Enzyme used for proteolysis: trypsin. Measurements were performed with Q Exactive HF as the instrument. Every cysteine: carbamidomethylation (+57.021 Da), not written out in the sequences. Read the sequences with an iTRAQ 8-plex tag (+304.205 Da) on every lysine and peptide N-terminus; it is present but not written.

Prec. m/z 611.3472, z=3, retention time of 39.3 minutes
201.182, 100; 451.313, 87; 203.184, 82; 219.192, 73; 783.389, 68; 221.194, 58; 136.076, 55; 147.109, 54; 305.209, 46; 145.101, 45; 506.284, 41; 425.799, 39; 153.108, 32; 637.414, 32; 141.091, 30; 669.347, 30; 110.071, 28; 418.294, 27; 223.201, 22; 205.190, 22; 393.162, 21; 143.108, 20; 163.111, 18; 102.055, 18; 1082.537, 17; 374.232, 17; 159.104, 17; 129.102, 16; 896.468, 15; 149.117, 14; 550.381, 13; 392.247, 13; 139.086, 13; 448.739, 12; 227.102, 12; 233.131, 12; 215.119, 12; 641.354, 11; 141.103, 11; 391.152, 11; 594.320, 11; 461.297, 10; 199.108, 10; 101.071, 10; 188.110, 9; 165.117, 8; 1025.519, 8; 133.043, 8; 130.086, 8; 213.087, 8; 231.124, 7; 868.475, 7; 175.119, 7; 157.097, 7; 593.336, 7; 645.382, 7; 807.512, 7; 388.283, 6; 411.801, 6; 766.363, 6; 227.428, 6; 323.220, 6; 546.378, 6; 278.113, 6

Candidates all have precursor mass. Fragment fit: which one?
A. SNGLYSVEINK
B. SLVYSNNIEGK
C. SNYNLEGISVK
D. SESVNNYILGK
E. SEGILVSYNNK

Option C: SNYNLEGISVK. Matched b and y ion counts: 3 for A, 2 for B, 11 for C, 2 for D and 2 for E.

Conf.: very strong, 99%
Explained peaks:
102.055 E immonium
136.076 Y immonium
305.209 cleaved tag
392.247 b1
451.313 y1
506.284 b2
550.381 y2
637.414 y3
641.354 a3
669.347 b3
766.363 b4-NH3
783.389 b4
807.512 y5
868.475 a5
896.468 b5
1025.519 b6
1082.537 b7